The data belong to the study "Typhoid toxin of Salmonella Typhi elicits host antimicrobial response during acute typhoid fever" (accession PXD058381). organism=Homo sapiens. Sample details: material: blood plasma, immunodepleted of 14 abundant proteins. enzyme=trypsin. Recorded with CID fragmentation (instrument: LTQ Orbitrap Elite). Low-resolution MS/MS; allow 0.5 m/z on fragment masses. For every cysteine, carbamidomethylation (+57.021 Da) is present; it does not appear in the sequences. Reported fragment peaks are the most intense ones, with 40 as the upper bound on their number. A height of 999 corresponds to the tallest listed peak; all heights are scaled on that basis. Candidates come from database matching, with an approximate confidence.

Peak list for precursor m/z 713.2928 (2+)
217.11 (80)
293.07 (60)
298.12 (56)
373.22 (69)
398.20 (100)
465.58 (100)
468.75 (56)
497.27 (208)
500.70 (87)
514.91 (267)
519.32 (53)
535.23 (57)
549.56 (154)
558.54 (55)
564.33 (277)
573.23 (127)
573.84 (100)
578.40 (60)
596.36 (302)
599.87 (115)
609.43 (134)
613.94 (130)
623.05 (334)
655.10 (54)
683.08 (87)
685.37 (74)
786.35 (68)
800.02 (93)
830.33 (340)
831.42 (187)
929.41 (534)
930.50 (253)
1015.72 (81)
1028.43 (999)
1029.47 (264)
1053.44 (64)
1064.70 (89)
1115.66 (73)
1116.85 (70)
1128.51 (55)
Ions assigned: 293.07 -> y2-H2O; 398.20 -> y3; 497.27 -> y4; 514.91 -> b10++; 578.40 -> y5-H2O; 596.36 -> y5; 613.94 -> b12-H2O++; 623.05 -> b12++; 830.33 -> b8; 831.42 -> b8 iso1; 929.41 -> b9; 930.50 -> b9 iso1; 1028.43 -> b10; 1029.47 -> b10 iso1; 1115.66 -> b11
First choice: GHESCMGAVVSEY (99%)
Modified residues: only the fixed ones
Elemental formula: C58H88N16O22S2
Mass error: +0.7 ppm
Cleavages seen: 5 of 12
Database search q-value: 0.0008
Protein: Complement factor B (CFB, P00751)
Protein's organism: Homo sapiens
Precursor neutral mass: 1424.571 Da
Residues the ladder does not order: G1-A8